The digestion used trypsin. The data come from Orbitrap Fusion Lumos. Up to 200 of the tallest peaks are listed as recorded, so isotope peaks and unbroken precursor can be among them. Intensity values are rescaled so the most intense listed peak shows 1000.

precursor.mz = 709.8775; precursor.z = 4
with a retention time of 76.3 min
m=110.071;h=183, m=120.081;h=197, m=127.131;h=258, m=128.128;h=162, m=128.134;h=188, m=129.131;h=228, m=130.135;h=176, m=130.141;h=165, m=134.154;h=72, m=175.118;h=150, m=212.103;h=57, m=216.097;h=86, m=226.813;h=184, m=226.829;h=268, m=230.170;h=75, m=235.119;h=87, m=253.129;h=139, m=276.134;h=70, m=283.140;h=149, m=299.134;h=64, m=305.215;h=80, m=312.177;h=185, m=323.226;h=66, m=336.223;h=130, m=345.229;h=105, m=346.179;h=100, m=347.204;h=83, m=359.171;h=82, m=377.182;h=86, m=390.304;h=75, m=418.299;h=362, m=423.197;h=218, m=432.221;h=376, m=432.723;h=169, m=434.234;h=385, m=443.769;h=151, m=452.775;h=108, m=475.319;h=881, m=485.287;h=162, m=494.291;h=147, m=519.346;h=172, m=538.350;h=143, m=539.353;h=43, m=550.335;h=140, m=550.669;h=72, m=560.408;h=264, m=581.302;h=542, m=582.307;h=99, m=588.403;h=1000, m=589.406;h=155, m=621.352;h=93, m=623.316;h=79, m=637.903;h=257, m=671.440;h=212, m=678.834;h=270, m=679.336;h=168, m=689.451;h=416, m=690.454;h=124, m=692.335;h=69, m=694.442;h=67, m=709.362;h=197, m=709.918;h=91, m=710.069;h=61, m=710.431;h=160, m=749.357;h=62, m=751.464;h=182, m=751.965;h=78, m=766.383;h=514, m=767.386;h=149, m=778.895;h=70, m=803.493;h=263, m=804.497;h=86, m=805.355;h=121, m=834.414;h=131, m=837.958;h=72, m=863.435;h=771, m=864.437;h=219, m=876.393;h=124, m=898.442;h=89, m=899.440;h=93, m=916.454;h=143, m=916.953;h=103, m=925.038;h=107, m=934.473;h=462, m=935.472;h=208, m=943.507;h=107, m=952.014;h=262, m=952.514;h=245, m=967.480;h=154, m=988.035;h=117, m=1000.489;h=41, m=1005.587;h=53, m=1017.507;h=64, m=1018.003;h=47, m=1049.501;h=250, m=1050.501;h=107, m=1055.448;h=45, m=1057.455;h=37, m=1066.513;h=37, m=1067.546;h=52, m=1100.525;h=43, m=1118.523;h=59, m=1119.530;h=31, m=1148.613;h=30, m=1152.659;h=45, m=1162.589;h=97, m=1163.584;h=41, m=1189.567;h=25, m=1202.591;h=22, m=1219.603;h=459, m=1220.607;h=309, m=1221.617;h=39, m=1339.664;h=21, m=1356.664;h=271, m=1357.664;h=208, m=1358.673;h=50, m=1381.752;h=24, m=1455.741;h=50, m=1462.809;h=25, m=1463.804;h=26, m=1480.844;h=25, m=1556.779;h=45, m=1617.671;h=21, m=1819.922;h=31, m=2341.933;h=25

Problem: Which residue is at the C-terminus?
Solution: Arginine [R].

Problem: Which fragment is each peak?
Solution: 110.071 [H immonium] | 120.081 [F immonium] | 127.131 [reporter] | 128.128 [reporter] | 128.134 [reporter] | 129.131 [reporter] | 130.135 [reporter] | 130.141 [reporter] | 134.154 [reporter] | 175.118 [y1] | 216.097 [int TN] | 276.134 [int FQ] | 283.140 [int PGQ] | 305.215 [whole tag] | 346.179 [y6-H2O++] | 347.204 [y3] | 359.171 [int TFQ-H2O] | 377.182 [int TFQ] | 390.304 [a1] | 418.299 [b1] | 423.197 [int HGLD] | 432.221 [y8++] | 432.723 [y8++ M+1] | 434.234 [y4] | 475.319 [b2] | 560.408 [a3] | 581.302 [y5] | 582.307 [y5 M+1] | 588.403 [b3] | 589.406 [b3 M+1] | 671.440 [b4-H2O] | 678.834 [y13++] | 679.336 [y13++ M+1] | 689.451 [b4] | 690.454 [b4 M+1] | 692.335 [y6-NH3] | 749.357 [y7-NH3] | 766.383 [y7] | 767.386 [y7 M+1] | 778.895 [y15++] | 803.493 [b5] | 804.497 [b5 M+1] | 834.414 [y16-NH3++] | 837.958 [b13++] | 863.435 [y8] | 864.437 [y8 M+1] | 916.454 [y17++] | 916.953 [y17++ M+1] | 934.473 [y9] | 935.472 [y9 M+1] | 943.507 [b15-NH3++] | 952.014 [b15++] | 952.514 [b15++ M+1] | 1005.587 [b7] | 1017.507 [y19++] | 1018.003 [y19++ M+1] | 1049.501 [y10] | 1050.501 [y10 M+1] | 1152.659 [b8] | 1162.589 [y11] | 1163.584 [y11 M+1] | 1219.603 [y12] | 1220.607 [y12 M+1] | 1221.617 [y12 M+2] | 1356.664 [y13] | 1357.664 [y13 M+1] | 1358.673 [y13 M+2] | 1381.752 [b10] | 1455.741 [y14] | 1462.809 [b11-H2O] | 1463.804 [b11-NH3] | 1556.779 [y15]

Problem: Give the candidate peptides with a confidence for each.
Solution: (tmtpro)-LGLTNTTFQTVHGLDAPGQFSTAR
Confidence in the match: firm